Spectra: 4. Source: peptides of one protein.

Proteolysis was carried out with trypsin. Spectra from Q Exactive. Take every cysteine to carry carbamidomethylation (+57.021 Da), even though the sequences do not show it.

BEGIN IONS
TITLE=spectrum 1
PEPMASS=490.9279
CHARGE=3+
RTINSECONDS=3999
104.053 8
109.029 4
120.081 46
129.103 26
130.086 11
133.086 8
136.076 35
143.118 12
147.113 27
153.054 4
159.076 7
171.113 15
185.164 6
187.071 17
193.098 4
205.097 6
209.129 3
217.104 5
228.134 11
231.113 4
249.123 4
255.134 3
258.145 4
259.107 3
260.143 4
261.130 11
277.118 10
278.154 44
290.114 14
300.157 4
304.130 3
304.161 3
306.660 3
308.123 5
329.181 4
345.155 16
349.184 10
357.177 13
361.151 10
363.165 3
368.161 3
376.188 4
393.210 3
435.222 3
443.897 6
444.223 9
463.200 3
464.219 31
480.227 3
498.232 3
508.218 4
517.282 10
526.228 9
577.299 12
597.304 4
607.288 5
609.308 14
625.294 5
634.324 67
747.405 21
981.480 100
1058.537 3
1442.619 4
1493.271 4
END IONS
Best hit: FGYSAVVLGLGEMK
How sure: 99%
Fragment assignments:
634.324,y6
120.081,F immonium
278.154,y2
136.076,Y immonium
464.219,y4
147.113,y1
129.103,y1-H2O
747.405,y7
187.071,internal-GE
171.113,internal-AV
290.114,internal-GYS-H2O
357.177,internal-GLGE
143.118,internal-AV-CO
577.299,y5
130.086,y1-NH3
228.134,internal-GLG
261.130,y2-NH3
526.228,b5
104.053,M immonium
159.076,internal-SA
205.097,b2
625.294,b6
308.123,internal-GYS
607.288,b6-H2O
260.143,y2-H2O
258.145,internal-SAV
597.304,a6
508.218,b5-H2O
300.157,internal-LGE
368.161,b3
498.232,a5

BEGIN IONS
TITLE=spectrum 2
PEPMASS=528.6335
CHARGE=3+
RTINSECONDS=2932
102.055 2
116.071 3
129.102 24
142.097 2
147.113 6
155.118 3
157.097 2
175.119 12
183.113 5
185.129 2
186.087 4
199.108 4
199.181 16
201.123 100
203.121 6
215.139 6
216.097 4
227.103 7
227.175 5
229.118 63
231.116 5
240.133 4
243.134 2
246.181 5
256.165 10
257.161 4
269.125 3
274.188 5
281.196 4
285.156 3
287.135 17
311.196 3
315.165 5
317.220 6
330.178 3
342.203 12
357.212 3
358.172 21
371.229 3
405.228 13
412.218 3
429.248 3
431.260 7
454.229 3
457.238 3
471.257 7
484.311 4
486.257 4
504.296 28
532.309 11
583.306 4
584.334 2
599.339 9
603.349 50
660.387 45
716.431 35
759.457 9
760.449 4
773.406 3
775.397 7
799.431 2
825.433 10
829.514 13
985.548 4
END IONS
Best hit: IEKIDPEVGVVMVR
How sure: 99%
Fragment assignments:
660.387,y6
504.296,y4
405.228,y3
175.119,y1
825.433,b7
256.165,internal-VGV
759.457,y7
599.339,b5
215.139,a2
274.188,y2
484.311,b4
486.257,internal-EKID
985.548,y9
257.161,y2-NH3
357.212,internal-KID
371.229,b3
102.055,E immonium
243.134,b2
Looks chimeric with: DLLIATNAVK/2 at m/z 529.32, with y1 147.113, b2 229.118, y2 246.181, y3 317.220, b3 342.203, y4 431.260, y5 532.309, y6 603.349, y7 716.431, y8 829.514

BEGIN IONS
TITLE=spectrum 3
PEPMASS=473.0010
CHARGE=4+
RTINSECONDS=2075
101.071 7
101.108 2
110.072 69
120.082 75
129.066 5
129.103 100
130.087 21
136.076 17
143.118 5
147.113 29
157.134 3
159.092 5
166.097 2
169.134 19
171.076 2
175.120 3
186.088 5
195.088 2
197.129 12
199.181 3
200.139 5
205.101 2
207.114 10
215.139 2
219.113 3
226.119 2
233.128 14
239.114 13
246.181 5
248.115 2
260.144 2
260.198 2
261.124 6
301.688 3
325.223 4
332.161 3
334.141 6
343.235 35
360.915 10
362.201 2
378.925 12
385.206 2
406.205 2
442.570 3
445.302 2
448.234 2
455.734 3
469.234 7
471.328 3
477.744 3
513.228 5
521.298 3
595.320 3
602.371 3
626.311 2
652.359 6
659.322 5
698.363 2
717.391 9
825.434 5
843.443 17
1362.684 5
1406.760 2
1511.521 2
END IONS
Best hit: HTAKPYAGQFADMKPVK
How sure: 99%
Fragment assignments:
129.103,y1-H2O
120.082,F immonium
110.072,H immonium
343.235,y3
147.113,y1
130.087,y1-NH3
169.134,internal-PV-CO
136.076,Y immonium
233.128,internal-PY-CO
239.114,b2
197.129,internal-PV
717.391,y6
101.071,Q immonium
469.234,b9-NH3 2+
261.124,internal-PY
334.141,internal-FAD
246.181,y2
129.066,internal-AG
186.088,internal-GQ
200.139,internal-AK
325.223,y3-H2O
471.328,y4
602.371,y5
477.744,b9 2+
332.161,internal-PYA
301.688,y5 2+
219.113,internal-FA
385.206,b7 2+
101.108,K immonium
260.144,internal-MK
698.363,b6

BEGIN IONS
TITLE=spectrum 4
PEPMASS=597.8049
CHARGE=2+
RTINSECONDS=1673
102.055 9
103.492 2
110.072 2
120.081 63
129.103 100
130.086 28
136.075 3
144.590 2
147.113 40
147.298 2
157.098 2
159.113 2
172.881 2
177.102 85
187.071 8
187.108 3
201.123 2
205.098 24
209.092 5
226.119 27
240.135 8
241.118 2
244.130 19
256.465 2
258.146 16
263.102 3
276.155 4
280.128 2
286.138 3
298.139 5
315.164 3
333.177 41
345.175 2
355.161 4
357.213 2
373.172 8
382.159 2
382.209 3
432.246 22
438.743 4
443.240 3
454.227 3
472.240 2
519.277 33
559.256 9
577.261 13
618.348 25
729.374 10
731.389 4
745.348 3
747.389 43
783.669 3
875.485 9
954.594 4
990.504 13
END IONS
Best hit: GFDKEVSVGEK
How sure: 99%
Fragment assignments:
129.103,y1-H2O
177.102,a2
120.081,F immonium
747.389,y7
333.177,y3
147.113,y1
519.277,y5
130.086,y1-NH3
618.348,y6
205.098,b2
432.246,y4
244.130,internal-DK
258.146,y2-H2O
577.261,b5
990.504,y9
729.374,y7-H2O
102.055,E immonium
875.485,y8
559.256,b5-H2O
373.172,internal-DKE
187.071,internal-GE
355.161,internal-DKE-H2O
276.155,y2
745.348,b7-H2O
263.102,internal-FD
286.138,internal-VGE
315.164,y3-H2O
187.108,internal-VS
472.240,internal-DKEV
159.113,internal-VS-CO
280.128,b5-H2O 2+
357.213,internal-KEV
157.098,internal-VG

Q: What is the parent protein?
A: Large ribosomal subunit protein uL3 (rplC, A0A0B7H2S9, Treponema phagedenis).

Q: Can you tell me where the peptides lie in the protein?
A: FGYSAVVLGLGEMK (43-56), HTAKPYAGQFADMKPVK (59-75), GFDKEVSVGEK (82-92), IEKIDPEVGVVMVR (173-186).

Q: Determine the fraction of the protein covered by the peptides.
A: Covered residues: 56/207 (27%).